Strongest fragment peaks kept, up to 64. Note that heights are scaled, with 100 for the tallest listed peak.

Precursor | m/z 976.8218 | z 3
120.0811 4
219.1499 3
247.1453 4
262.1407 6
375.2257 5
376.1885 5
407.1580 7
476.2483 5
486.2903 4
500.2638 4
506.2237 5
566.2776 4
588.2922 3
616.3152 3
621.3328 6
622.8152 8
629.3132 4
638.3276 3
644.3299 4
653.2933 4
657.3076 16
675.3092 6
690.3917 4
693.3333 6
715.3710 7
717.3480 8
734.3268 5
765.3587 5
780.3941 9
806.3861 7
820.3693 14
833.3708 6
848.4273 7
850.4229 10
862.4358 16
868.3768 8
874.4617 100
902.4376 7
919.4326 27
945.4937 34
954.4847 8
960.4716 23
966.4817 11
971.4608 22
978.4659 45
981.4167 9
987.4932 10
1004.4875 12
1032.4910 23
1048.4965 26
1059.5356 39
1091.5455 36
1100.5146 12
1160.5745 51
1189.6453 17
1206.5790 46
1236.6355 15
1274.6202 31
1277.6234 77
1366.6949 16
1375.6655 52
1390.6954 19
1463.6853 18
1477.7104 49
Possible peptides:
  YDQVFLATTSQWLTNTNAPSTIEATR (high)
Modified residues: none
Calculated mass: 2927.4301 Da
Mass error: +4.6 ppm
Share of listed intensity explained: 33%
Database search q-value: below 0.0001
From protein: Uncharacterized protein (BN1205_052350, B9QH98)
Protein's organism: Toxoplasma gondii
Observed mass: 2927.444 Da
Identified fragments:
120.0811: F immonium
407.1580: b3
476.2483: y4
506.2237: b4
629.3132: y12-NH3^2+
653.2933: b5
690.3917: y6
874.4617: y8
945.4937: y9
987.4932: y18-NH3^2+
1059.5356: y10
1160.5745: y11
1274.6202: y12
1375.6655: y13
Probable second peptide in the scan: VFEVSLADLQNDEVAFR [z=2] - b2 247.1453, b3 376.1885, y5 621.3328, y8 978.4659, y9 1091.5455, y10 1206.5790, y12 1390.6954

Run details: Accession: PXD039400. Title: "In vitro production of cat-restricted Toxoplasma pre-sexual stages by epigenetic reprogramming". Species listed for the study: Homo sapiens and Toxoplasma gondii RH. Conditions of this sample: strain: RH AP2XII-1 mAID / AP2XI-2 mAID; material: infected human foreskin fibroblast cells; genotype: AP2XII-1 and AP2XI-2 conditional double knockdown (auxin-inducible degron); treatment: indole-3-acetic acid (AP2 depletion); time: 48 h; medium: DMEM with 10% fetal bovine serum. Proteolysis: trypsin. Recorded on Q Exactive HF.